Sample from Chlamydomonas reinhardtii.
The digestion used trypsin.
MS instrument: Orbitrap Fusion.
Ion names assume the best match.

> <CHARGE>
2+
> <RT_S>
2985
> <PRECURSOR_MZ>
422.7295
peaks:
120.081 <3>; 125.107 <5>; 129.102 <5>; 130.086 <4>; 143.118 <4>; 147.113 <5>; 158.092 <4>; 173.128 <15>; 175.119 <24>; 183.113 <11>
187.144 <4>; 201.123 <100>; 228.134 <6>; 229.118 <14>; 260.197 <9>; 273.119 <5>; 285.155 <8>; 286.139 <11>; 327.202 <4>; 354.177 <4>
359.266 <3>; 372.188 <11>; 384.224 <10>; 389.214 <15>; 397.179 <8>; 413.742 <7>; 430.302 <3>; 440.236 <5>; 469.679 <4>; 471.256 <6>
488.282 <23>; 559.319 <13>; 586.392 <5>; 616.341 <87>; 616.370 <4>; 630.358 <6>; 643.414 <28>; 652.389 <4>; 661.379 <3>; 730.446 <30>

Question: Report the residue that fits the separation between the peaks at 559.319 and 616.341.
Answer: A difference of 57.022 is observed; it matches glycine (G), residue mass 57.021.

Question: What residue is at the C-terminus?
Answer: Arginine (R).

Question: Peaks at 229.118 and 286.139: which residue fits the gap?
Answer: The match is glycine (G): gap 57.021, residue mass 57.021.

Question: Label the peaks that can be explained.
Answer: y1+ at 175.12 | y3+ at 389.21 | y4+ at 488.28 | y5+ at 559.32 | y6+ at 616.34 | b2+ at 229.12 | b3+ at 286.14 | y1-NH3+ at 158.09 | y2-NH3+ at 273.12 | y3-NH3+ at 372.19 | y4-NH3+ at 471.26 | a2+ at 201.12 | internal-GAV at 228.13 | internal-GAVV at 327.20

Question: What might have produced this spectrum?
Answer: DLGAVVDR, confident, 99%

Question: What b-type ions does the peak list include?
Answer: b2 and b3.

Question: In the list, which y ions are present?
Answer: y1, y3, y4, y5 and y6.

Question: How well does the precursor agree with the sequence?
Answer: Calculation gives m/z 422.7298, hence an error of -0.7 ppm.